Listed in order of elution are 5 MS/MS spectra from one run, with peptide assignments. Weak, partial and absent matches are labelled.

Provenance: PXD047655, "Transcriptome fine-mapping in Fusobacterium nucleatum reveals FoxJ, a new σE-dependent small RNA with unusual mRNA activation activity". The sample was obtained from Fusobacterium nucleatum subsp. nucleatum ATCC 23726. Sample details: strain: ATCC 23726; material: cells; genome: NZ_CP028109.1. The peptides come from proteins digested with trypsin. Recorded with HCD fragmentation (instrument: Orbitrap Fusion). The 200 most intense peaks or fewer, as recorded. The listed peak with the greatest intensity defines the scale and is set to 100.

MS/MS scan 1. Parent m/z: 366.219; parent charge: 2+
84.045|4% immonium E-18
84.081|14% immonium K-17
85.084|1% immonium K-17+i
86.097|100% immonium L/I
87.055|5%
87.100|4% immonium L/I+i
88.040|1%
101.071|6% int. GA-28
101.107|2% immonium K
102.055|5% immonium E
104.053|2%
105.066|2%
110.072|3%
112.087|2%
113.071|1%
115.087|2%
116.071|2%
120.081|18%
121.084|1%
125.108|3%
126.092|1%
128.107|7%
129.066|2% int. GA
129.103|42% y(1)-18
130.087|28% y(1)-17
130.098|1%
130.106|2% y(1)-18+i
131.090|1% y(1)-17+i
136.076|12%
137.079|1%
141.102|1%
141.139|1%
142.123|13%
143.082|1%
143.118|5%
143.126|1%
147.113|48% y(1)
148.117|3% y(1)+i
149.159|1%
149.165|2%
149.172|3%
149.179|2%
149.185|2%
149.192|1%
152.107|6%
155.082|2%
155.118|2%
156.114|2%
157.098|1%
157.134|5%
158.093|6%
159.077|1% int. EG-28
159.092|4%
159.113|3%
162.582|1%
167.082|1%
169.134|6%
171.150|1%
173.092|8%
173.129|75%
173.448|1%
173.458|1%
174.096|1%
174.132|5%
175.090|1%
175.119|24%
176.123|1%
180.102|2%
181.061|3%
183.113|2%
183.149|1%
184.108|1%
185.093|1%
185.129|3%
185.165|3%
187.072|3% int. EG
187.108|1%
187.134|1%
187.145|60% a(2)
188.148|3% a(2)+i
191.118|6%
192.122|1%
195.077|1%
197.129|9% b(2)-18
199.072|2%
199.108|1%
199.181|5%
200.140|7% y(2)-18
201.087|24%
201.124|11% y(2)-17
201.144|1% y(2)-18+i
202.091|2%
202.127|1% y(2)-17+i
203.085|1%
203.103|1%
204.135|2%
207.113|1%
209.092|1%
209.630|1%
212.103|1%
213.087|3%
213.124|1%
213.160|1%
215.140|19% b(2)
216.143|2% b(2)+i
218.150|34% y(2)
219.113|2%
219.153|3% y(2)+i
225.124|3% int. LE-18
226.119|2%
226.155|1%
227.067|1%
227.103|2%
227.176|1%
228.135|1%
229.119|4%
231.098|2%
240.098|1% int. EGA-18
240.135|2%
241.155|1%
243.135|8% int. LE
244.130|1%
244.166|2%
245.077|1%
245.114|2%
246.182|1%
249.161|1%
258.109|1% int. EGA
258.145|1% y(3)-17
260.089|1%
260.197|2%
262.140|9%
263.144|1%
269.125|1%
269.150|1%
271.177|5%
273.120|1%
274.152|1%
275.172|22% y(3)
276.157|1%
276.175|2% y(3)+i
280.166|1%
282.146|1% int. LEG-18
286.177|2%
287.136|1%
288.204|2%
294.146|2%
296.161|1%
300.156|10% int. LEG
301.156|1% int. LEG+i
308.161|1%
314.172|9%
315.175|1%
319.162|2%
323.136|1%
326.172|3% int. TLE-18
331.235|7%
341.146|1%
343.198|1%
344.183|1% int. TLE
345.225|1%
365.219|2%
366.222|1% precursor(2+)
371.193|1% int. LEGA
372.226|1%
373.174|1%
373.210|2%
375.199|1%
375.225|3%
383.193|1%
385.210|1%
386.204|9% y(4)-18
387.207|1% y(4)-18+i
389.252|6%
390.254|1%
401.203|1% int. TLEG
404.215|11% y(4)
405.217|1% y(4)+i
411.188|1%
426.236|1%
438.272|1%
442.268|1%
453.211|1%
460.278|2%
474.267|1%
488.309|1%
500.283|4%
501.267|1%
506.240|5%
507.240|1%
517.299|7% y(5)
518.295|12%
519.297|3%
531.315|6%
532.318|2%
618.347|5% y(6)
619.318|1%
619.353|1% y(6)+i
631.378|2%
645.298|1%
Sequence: LTLEGAK - highly likely
Formula: C32H58N8O11
Theoretical neutral mass: 730.4225 Da
Backbone bonds with an ion: 6 of 6

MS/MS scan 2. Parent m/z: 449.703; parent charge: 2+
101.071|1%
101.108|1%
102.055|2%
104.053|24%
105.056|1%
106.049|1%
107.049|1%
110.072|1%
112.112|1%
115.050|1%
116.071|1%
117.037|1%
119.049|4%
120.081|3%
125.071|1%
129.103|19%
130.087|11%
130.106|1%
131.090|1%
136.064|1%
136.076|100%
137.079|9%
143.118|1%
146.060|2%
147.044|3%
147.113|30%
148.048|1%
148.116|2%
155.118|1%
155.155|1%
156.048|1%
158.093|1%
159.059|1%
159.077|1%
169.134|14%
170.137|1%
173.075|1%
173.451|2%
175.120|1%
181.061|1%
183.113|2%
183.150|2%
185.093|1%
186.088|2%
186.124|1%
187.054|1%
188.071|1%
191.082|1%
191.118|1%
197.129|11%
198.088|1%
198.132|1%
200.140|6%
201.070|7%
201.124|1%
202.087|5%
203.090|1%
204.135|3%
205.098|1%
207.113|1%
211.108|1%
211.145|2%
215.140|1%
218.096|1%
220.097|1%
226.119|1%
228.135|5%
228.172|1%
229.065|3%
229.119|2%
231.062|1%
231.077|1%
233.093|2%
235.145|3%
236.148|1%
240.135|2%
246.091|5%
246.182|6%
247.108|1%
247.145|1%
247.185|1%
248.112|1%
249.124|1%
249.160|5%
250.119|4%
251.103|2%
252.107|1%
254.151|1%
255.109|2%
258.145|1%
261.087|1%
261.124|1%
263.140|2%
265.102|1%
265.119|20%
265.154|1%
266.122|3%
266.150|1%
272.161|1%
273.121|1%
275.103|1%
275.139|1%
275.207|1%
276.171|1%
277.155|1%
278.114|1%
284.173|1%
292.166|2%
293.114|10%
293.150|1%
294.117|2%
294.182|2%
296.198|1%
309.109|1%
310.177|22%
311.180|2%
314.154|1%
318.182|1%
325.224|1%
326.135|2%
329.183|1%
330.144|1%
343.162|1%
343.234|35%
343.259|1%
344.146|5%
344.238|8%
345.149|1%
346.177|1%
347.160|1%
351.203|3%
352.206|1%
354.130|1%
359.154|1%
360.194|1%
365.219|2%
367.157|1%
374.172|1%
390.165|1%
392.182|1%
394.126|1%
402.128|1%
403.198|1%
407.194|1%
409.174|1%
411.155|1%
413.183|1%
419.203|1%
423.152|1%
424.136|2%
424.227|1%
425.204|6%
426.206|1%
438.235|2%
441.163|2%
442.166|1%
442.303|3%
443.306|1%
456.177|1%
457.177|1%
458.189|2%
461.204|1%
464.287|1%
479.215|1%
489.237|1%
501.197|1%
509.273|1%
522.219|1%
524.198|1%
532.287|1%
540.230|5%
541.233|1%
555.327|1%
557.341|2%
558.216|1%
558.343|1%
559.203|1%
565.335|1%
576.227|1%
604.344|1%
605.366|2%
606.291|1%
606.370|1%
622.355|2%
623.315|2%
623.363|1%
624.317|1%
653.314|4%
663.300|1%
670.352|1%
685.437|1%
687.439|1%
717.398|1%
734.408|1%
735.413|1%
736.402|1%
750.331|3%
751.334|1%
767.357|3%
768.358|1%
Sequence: no reliable match
A peptide near this m/z would explain some peaks: YEYVPVK, charge 2, m/z 449.24; its peaks: y(1) (147.113), y(2) (246.182), b(2) (293.114), y(3) (343.234), y(4) (442.303), b(3) (456.177), y(5) (605.366), y(6) (734.408)

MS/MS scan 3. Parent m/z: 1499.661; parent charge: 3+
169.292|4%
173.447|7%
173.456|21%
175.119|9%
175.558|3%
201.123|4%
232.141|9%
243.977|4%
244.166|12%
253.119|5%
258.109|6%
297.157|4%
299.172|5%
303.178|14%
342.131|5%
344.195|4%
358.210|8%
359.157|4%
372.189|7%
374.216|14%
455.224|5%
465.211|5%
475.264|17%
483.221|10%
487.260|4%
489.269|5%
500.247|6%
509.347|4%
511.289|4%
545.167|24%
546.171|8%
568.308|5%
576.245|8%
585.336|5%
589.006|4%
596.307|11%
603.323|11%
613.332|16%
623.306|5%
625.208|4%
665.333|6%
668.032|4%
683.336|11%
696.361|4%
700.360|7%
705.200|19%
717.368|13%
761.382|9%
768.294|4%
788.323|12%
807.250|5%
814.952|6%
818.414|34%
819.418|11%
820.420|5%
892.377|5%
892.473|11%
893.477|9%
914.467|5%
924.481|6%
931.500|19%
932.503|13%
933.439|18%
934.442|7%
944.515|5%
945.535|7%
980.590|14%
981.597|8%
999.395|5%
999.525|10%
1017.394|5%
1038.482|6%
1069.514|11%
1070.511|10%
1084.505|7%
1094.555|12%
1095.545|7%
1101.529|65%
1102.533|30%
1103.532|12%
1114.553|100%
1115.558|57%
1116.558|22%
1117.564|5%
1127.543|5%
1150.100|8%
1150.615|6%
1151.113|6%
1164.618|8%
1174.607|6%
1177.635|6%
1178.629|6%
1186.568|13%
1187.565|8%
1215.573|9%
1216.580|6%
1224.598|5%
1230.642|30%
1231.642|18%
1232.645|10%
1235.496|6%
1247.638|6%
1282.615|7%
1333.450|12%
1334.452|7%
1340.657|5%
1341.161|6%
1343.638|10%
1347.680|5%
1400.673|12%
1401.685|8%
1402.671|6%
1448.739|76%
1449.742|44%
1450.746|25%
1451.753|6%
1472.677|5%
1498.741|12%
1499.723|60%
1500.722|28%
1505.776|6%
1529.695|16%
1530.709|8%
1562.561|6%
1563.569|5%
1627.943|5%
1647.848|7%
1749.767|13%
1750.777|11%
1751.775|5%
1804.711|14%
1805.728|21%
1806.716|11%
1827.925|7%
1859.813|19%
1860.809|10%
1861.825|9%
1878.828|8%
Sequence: no confident match

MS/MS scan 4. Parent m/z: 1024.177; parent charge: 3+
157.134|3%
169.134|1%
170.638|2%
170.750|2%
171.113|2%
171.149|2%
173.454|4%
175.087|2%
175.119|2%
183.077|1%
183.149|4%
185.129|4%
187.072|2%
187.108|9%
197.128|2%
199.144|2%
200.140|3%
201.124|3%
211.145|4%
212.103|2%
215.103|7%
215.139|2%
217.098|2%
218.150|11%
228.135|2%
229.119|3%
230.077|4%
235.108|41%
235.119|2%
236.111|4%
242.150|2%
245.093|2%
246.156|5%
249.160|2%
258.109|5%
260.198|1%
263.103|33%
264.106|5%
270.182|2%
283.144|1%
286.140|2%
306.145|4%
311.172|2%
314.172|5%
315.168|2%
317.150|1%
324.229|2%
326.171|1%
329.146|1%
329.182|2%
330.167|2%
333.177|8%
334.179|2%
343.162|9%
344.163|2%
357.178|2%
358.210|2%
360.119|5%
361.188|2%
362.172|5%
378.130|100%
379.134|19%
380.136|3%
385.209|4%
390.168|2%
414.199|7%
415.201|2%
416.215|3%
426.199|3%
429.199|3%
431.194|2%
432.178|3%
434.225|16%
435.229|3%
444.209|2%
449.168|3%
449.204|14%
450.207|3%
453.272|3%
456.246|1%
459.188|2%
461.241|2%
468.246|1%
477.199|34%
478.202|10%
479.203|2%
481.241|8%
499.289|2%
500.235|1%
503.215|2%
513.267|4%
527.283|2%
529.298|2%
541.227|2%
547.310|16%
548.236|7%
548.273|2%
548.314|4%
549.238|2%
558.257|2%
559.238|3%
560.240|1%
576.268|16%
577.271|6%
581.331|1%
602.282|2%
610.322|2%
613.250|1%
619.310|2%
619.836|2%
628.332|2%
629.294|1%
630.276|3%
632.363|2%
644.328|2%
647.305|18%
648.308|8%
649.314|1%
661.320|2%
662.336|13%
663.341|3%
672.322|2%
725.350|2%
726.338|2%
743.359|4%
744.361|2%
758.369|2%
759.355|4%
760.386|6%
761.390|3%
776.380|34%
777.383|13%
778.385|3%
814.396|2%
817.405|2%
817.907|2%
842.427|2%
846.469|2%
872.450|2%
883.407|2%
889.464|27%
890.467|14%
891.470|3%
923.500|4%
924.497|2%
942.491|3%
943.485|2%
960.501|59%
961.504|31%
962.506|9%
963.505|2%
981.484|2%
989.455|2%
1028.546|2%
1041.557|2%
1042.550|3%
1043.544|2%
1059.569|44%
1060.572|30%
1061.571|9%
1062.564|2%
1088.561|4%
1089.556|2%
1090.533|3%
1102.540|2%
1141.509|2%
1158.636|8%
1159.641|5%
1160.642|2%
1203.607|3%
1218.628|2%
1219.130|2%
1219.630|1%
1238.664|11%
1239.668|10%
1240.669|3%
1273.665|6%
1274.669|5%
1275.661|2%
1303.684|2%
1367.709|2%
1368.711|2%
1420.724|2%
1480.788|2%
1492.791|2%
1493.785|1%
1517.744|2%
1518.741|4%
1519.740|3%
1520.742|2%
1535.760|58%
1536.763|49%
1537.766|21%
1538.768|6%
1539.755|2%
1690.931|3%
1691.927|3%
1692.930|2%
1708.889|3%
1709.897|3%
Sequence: no peptide assigned

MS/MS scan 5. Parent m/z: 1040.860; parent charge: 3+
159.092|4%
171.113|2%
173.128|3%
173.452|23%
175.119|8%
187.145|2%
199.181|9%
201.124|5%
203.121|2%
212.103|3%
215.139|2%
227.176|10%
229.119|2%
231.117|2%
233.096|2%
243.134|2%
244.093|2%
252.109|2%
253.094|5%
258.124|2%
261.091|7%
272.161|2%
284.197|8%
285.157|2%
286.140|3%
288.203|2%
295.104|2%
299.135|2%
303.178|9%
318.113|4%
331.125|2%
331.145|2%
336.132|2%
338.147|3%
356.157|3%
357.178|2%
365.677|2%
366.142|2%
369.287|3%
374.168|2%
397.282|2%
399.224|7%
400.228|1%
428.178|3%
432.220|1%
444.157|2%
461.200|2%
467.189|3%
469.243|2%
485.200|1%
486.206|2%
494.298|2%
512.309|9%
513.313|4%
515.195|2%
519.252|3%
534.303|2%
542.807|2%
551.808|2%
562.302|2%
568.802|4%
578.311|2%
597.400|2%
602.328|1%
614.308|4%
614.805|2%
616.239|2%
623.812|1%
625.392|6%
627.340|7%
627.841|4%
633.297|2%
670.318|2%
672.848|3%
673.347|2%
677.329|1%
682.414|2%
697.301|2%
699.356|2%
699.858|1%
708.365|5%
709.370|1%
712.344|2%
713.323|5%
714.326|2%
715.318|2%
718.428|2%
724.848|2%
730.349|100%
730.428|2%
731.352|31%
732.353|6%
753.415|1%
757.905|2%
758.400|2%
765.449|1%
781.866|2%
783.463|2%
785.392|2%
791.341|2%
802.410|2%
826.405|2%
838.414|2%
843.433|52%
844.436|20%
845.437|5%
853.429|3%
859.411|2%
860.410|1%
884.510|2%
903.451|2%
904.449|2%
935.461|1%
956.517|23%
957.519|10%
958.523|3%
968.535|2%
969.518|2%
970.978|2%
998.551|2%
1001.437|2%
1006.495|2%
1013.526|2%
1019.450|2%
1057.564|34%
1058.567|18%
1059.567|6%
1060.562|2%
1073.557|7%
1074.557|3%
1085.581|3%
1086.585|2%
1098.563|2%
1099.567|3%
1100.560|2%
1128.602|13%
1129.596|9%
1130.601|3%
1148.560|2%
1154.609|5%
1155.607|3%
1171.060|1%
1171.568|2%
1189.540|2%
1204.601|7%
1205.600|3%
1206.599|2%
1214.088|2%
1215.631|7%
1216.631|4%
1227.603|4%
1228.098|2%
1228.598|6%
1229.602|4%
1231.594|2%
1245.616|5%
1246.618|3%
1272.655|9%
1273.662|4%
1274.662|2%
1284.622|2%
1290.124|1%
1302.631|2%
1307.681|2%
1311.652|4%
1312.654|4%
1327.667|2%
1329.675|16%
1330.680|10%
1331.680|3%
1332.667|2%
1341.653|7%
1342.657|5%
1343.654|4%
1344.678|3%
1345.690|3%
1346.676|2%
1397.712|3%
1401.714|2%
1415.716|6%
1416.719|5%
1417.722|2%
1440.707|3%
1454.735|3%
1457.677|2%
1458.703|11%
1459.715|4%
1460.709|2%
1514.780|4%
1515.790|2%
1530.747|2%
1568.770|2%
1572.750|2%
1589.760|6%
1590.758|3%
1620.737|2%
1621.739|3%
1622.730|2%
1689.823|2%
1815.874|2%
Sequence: unidentified